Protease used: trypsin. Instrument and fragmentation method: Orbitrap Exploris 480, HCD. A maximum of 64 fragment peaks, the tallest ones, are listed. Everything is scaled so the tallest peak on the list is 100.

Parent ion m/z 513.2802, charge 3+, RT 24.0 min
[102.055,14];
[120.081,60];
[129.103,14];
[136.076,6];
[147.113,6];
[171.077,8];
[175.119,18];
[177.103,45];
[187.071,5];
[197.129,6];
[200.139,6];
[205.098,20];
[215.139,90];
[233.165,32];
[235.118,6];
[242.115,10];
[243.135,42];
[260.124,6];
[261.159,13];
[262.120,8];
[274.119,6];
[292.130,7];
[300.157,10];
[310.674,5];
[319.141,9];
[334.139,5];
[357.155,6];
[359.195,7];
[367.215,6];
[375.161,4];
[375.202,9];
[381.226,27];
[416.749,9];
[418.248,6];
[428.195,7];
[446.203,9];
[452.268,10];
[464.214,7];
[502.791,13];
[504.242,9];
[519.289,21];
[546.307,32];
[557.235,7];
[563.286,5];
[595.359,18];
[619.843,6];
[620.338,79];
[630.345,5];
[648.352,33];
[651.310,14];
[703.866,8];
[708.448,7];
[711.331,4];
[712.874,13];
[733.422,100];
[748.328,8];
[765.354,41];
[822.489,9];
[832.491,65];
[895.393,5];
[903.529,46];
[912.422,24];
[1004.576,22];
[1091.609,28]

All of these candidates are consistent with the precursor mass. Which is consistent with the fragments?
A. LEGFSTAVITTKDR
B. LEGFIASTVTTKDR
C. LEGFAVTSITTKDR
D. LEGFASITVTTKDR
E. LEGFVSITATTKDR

A - LEGFSTAVITTKDR.

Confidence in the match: very strong
Identified fragments:
175.119  y1
519.289  y4
620.338  y5
310.674  y5 2+
733.422  y6
367.215  y6 2+
832.491  y7
416.749  y7 2+
903.529  y8
452.268  y8 2+
1004.576  y9
502.791  y9 2+
1091.609  y10
546.307  y10 2+
619.843  y11 2+
648.352  y12 2+
712.874  y13 2+
243.135  b2
300.157  b3
703.866  y13-H2O 2+
215.139  a2
177.103  internal GF-CO
187.071  internal EG
205.098  internal GF
242.115  internal STA-H2O
260.124  internal STA
274.119  internal GFS-H2O
292.130  internal GFS
334.139  internal EGF
359.195  internal STAV
102.055  immonium E
120.081  immonium F
Likely also present: IFNFENNK [z=2] - y1 147.113, b2 261.159, b3 375.202, y4 504.242, y5 651.310, b6 765.354, y7 912.422